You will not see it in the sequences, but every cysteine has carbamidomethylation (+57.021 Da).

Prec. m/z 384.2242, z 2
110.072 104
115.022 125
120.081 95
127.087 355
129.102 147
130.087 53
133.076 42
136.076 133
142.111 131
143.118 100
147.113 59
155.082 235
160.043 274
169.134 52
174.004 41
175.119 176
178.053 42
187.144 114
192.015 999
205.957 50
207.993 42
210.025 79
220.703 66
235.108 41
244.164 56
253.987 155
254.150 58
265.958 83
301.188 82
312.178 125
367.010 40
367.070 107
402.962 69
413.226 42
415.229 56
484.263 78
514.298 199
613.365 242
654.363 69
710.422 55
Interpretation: GPVVNGPK
Estimated probability: 99%
Modifications: none
Molecular formula: C34H58N10O10
Precursor mass error: +0.1 ppm
Explained intensity: 31%
Bonds covered: 7 of 7
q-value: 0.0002
Measured neutral mass: 766.434 Da
Residues whose order the peaks leave open: none
Labelled peaks: a2+ 127.087; y1-H2O+ 129.102; y1-NH3+ 130.087; y1+ 147.113; b2+ 155.082; y2+ 244.164; b3+ 254.150; y3+ 301.188; y4+ 415.229; y5+ 514.298; y6+ 613.365; y7+ 710.422

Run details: Enzyme: trypsin. Tandem mass spectra were obtained on Orbitrap Fusion. Peaks come from MaxQuant's processed lists, in which most multiply charged fragments are given as 1+.